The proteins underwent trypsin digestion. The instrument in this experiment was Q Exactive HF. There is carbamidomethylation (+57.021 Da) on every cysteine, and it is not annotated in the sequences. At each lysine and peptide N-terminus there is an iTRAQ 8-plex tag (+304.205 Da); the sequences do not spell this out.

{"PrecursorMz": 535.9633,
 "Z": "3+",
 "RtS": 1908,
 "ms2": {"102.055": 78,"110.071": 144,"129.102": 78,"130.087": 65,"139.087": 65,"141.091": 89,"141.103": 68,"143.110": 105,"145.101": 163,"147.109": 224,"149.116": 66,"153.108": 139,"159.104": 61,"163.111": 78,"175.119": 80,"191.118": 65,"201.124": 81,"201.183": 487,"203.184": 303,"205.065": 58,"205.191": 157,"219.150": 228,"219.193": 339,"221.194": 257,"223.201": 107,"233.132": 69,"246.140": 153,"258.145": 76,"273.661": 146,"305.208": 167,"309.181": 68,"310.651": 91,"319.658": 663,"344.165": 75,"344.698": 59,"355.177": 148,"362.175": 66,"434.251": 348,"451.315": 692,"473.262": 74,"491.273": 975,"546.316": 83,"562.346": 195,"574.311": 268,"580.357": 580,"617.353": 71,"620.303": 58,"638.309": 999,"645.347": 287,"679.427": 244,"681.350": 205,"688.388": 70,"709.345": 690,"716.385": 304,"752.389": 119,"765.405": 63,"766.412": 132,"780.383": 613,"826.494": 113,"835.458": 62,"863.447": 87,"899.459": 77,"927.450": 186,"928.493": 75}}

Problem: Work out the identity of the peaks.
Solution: 451.32 y1 | 580.36 y2 | 679.43 y3 | 826.49 y4 | 434.25 b1 | 491.27 b2 | 638.31 b3 | 709.35 b4 | 780.38 b5 | 927.45 b6 | 562.35 y2-H2O | 473.26 b2-H2O | 574.31 b3-CH4SO | 620.30 b3-H2O | 645.35 b4-CH4SO | 716.39 b5-CH4SO | 863.45 b6-CH4SO | 681.35 a4 | 752.39 a5 | 899.46 a6 | 102.06 imm E

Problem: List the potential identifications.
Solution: EGM[Oxidation]AAFVEK - 0.99

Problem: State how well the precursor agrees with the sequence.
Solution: The error is -0.8 ppm, given a calculated m/z of 535.9637.

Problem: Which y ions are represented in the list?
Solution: y1, y2, y3 and y4.

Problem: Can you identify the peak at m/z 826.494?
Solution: The identity of the m/z 826.494 peak is y4: the last 4 residues (FVEK), charge 1+.

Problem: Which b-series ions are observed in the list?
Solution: b1, b2, b3, b4, b5 and b6.